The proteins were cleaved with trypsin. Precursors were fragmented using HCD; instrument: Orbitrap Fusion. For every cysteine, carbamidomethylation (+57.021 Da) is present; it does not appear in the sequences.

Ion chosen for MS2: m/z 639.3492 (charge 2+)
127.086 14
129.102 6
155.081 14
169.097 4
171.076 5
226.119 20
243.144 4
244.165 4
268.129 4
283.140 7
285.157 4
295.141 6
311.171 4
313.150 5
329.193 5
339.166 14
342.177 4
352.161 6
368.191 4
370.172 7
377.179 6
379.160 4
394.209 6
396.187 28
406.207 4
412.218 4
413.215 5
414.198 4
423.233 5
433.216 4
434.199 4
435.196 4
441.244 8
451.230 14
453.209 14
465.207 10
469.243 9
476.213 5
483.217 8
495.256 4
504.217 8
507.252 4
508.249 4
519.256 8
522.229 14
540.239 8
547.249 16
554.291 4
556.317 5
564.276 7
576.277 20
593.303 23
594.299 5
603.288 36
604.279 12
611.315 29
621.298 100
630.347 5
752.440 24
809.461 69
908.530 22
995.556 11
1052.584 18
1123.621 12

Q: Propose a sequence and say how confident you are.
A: GPAGSVGPVGAVGPR (0.99)

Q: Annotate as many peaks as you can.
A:
  329.193 y3
  556.317 y6
  752.440 y8
  809.461 y9
  908.530 y10
  995.556 y11
  1052.584 y12
  1123.621 y13
  155.081 b2
  226.119 b3
  283.140 b4
  370.172 b5
  469.243 b6
  352.161 b5-H2O
  451.230 b6-H2O
  508.249 b7-H2O
  127.086 a2
  342.177 a5
  441.244 a6
  630.347 precursor-H2O 2+
  285.157 internal GAVG
  311.171 internal GPVG
  313.150 internal PAGS
  412.218 internal PAGSV

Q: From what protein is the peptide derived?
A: Collagen alpha-2(I) chain (Col1a2, P02466), residues 988 to 1002.

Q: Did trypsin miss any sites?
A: Zero.

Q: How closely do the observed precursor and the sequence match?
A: The calculated m/z equals 639.3517; accordingly, the error equals -3.9 ppm.